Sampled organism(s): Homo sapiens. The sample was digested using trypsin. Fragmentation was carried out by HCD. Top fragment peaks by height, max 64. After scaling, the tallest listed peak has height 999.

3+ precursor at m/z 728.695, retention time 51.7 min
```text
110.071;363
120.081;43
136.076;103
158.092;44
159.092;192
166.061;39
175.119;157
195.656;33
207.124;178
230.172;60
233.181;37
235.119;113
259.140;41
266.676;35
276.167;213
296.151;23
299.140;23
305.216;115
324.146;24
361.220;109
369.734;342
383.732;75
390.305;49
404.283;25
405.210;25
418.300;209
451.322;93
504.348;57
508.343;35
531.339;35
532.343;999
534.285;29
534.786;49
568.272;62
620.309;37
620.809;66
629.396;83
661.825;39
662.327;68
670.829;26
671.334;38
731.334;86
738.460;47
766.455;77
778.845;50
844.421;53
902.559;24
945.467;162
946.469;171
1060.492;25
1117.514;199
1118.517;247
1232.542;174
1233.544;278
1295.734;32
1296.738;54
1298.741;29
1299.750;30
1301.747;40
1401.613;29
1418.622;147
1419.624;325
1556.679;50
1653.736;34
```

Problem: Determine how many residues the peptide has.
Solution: The peptide is 15 residues long.

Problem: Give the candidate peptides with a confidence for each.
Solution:
- [+304.2071]-LNPHWDGDTIYYETR 99%

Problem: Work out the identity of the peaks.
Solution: immonium H at 110.07, immonium Y at 136.08, y1-NH3 at 158.09, immonium W at 159.09, y1 at 175.12, int(PH-CO) at 207.12, int(PH) at 235.12, y2-NH3 at 259.14, y2 at 276.17, int(HW-CO) at 296.15, tag ion at 305.22, int(HW) at 324.15, b4 2+ at 383.73, a1 at 390.31, y3 at 405.21, b1 at 418.30, a2 at 504.35, b2 at 532.34, b6 2+ at 534.29, y4 at 568.27, b8 2+ at 620.31, b3 at 629.40, b9-H2O 2+ at 661.83, b9-NH3 2+ at 662.33, b9 2+ at 670.83, b9 2+ isotope at 671.33, y5 at 731.33, a4 at 738.46, b4 at 766.46, y6 at 844.42, y7 at 945.47, y7 isotope at 946.47, y8 at 1060.49, y9 at 1117.51, y9 isotope at 1118.52, y10 at 1232.54, y11-NH3 at 1401.61, y11 at 1418.62

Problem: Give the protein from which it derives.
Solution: Peroxidasin homolog (PXDN, Q92626), residues 1005 to 1019.

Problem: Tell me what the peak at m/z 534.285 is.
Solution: The peak at m/z 534.285 is assigned to b6 2+, which represents the first 6 residues (LNPHWD), charge 2+.

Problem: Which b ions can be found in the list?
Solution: b1, b2, b3, b4, b6, b8 and b9.

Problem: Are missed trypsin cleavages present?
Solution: No.